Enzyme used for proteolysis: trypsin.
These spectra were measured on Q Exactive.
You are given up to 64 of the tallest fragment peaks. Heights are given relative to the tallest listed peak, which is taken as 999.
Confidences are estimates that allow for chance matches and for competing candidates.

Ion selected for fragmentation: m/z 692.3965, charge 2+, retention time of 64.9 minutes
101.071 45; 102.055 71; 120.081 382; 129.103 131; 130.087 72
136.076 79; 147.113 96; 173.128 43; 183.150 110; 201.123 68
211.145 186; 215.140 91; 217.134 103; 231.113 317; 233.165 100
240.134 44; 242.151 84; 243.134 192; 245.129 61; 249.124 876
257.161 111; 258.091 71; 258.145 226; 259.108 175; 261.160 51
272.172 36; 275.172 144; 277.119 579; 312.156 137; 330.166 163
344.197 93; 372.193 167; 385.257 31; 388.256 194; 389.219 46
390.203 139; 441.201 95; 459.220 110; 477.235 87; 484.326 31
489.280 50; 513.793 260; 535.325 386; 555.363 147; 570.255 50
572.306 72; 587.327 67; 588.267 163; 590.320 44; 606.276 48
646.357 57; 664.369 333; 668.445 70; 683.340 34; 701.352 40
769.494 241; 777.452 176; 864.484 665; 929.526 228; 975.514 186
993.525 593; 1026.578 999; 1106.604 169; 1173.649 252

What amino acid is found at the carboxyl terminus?
Arginine, written R.

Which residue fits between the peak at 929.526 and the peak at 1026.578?
Peak-to-peak difference 97.052; matches proline (P), residue mass 97.053.

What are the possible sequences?
LPFPC[Carbamidomethyl]TIAVLPR (very high, 99%)

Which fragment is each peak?
120.08 = imm F, 183.15 = a2, 211.15 = b2, 272.17 = y2, 385.26 = y3, 484.33 = y4, 513.79 = y9^2+, 555.36 = y5, 587.33 = y10^2+, 668.45 = y6, 769.49 = y7, 929.53 = y8, 1026.58 = y9, 1173.65 = y10
Another precursor seems to contribute: EFIESIEFLQK, 2+, precursor 691.87. Ions: 147.11 = y1, 275.17 = y2, 277.12 = b2, 388.26 = y3, 390.20 = b3, 535.33 = y4, 606.28 = b5, 664.37 = y5, 777.45 = y6, 864.48 = y7, 993.53 = y8, 1106.60 = y9